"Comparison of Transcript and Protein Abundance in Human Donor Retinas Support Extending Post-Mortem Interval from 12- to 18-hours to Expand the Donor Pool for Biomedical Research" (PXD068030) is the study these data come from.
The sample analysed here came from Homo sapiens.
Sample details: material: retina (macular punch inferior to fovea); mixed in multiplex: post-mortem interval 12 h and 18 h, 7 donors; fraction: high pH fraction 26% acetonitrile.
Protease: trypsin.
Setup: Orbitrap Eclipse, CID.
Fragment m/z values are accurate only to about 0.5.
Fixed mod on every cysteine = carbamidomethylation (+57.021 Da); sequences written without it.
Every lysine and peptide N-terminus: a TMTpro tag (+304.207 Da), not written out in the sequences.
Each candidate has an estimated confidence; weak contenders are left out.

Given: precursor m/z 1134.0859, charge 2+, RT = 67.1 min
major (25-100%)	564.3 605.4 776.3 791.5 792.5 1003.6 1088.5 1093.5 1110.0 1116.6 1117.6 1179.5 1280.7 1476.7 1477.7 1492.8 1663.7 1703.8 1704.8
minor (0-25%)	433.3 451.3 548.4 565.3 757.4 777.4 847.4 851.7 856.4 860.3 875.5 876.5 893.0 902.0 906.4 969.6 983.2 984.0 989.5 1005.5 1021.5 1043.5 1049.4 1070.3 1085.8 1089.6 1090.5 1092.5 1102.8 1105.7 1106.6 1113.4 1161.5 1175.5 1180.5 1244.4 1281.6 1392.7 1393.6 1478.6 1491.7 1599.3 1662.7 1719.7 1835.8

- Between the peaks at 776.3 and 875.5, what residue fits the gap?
  Subtraction gives 99.2, which matches the residue mass of valine (V) (99.1).

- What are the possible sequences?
  QMPDVNVSWDGEGPK [almost certain]

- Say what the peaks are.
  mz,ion
791.5,y_5
1476.7,b_10
605.4,y_3
1704.8,y_13 13C
792.5,y_5 13C
776.3,b_4
1703.8,y_13
1088.5,b_7
564.3,b_2
1179.5,y_8
1492.8,y_11 13C
1491.7,y_11
1662.7,b_12
1089.6,b_7 13C
433.3,b_1 or y_1-H2O
548.4,y_2
847.4,a_5
1180.5,y_8 13C
875.5,b_5
906.4,y_6
777.4,b_4 13C
1392.7,y_10
1092.5,y_7
1175.5,b_8
1161.5,y_8-H2O
989.5,b_6
451.3,y_1
1719.7,b_13
565.3,b_2 13C
876.5,b_5 13C

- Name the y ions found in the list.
  y1, y2, y3, y5, y6, y7, y8, y10, y11 and y13.

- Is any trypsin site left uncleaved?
  No.

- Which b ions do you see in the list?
  b2, b4, b5, b6, b7, b8, b10, b12 and b13.